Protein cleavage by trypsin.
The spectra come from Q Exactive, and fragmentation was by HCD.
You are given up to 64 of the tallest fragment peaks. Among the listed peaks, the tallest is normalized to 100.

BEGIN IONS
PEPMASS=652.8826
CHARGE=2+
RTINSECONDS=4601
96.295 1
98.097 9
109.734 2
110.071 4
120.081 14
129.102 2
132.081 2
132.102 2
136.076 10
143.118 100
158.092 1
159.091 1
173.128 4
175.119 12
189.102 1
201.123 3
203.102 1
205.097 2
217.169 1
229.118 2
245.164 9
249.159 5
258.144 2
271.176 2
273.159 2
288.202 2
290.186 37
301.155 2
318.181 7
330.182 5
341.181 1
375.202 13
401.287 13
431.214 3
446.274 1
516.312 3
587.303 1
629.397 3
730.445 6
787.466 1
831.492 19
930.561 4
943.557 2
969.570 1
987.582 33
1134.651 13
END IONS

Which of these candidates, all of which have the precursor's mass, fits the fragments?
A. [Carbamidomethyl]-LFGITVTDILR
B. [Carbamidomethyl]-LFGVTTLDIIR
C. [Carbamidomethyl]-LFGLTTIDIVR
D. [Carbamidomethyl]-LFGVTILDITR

Answer: B
Matched ions (b and y): 9 for A, 12 for B, 6 for C and 8 for D.

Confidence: fairly confident
Peak assignments:
175.119: y1
288.202: y2
401.287: y3
516.312: y4
629.397: y5
730.445: y6
831.492: y7
930.561: y8
987.582: y9
1134.651: y10
318.181: b2
375.202: b3
158.092: y1-NH3
271.176: y2-NH3
969.570: y9-H2O
143.118: a1
290.186: a2
173.128: int. VT-CO
201.123: int. VT
203.102: int. TT
205.097: int. FG
229.118: int. LD
258.144: int. GVT
431.214: int. TTLD
120.081: Imm-F